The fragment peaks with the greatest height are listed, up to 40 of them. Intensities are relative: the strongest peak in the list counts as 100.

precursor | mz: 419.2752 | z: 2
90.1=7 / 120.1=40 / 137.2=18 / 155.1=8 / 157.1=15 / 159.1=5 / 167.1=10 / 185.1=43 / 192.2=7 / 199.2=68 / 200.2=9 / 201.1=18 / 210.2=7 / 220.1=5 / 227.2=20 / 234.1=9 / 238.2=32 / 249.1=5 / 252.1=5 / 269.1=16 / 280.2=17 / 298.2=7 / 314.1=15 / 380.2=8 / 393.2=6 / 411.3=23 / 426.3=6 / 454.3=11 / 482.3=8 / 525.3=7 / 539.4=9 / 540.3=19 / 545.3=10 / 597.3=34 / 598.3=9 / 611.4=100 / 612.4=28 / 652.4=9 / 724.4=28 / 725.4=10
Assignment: LLAEILR(+10.01)
Confidence in the match: tentative
Also possible: LLAELLR(+10.01) - tentative; IIAELLR(+10.01) - doubtful
The I/L forms fit the peaks equally well.
Observed mass: 836.536 Da
Explained peaks (first sequence):
90.1=7 (n/a) / 120.1=40 (n/a) / 137.2=18 (n/a) / 155.1=8 (n/a) / 157.1=15 (n/a) / 159.1=5 (n/a) / 167.1=10 (y1-H2O) / 185.1=43 (y1) / 192.2=7 (n/a) / 199.2=68 (a2) / 200.2=9 (n/a) / 201.1=18 (n/a) / 210.2=7 (b2-NH3) / 220.1=5 (n/a) / 227.2=20 (b2) / 234.1=9 (n/a) / 238.2=32 (n/a) / 249.1=5 (n/a) / 252.1=5 (n/a) / 269.1=16 (n/a) / 280.2=17 (b3-H2O or y2-H2O) / 298.2=7 (n/a) / 314.1=15 (n/a) / 380.2=8 (n/a) / 393.2=6 (y3-H2O) / 411.3=23 (y3) / 426.3=6 (n/a) / 454.3=11 (n/a) / 482.3=8 (n/a) / 525.3=7 (n/a) / 539.4=9 (n/a) / 540.3=19 (y4 or b5) / 545.3=10 (n/a) / 597.3=34 (n/a) / 598.3=9 (n/a) / 611.4=100 (y5) / 612.4=28 (y5 13C) / 652.4=9 (n/a) / 724.4=28 (y6) / 725.4=10 (y6 13C)

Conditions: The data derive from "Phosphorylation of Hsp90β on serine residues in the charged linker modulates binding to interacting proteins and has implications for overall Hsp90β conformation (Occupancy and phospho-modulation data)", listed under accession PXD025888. The sample analysed here came from Homo sapiens. The spectra were recorded on Orbitrap Fusion. Fragment tolerance: 0.5 m/z.